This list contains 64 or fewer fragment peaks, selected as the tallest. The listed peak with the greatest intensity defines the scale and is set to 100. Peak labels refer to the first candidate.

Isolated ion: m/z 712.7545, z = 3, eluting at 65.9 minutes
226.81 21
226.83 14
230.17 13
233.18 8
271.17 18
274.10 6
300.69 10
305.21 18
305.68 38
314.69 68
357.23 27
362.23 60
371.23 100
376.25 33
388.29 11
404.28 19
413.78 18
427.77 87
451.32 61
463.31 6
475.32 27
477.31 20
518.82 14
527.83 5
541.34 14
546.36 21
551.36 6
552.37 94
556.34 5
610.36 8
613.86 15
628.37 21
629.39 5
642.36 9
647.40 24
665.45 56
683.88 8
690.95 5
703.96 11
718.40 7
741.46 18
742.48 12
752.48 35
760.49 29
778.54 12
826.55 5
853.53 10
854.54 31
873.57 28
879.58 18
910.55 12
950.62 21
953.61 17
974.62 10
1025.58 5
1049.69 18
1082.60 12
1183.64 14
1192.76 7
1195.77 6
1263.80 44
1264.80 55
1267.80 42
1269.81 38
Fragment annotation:
ion	m/z
y1	451.32
y2	552.37
y3	665.45
y4	752.48
y5	853.53
y6	910.55
y7	1025.58
y8	1082.60
y9	1183.64
b1	404.28
b2	541.34
b2(2+)	271.17
b3	628.37
b3(2+)	314.69
b4	741.46
b4(2+)	371.23
b5	854.54
b5(2+)	427.77
b6	953.61
b6(2+)	477.31
b7(2+)	527.83
b8(2+)	556.34
b9(2+)	613.86
b10(2+)	642.36
b3-H2O	610.36
b3-H2O(2+)	305.68
b4-H2O(2+)	362.23
b7-H2O(2+)	518.82
b11-H2O(2+)	683.88
a5	826.55
int(TGD)	274.10
whole tag	305.21
Interpretation: (tmtpro)-VHSLLVTGDGTSLTK(tmtpro), 0.99
PTMs: a TMTpro tag on the N-terminus and a TMTpro tag on K15; Elemental formula: C82[13C]14H164N20[15N]4O29; Monoisotopic mass: 2135.2447 Da; Precursor mass error: -1.4 ppm; Intensity explained: 60%; Measured neutral mass: 2135.242 Da
Probably co-isolated: (tmtpro)-AVATIITK(tmtpro) [z=2] - b2 475.32, b3 546.36, b4 647.40, b5 760.49, y4 778.54, b6 873.57, y5 879.58, y6 950.62, b7 974.62, y7 1049.69

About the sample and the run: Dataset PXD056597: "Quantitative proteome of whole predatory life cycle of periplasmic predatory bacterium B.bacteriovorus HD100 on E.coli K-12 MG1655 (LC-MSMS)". Organism of origin: Bdellovibrio bacteriovorus HD100. Experimental condition: strain: HD100 and K-12 MG1655; material: cell pellet; genotype: wild type; medium: Ca/HEPES buffer. Proteins were cut into peptides with trypsin. The instrument was Orbitrap Fusion Lumos.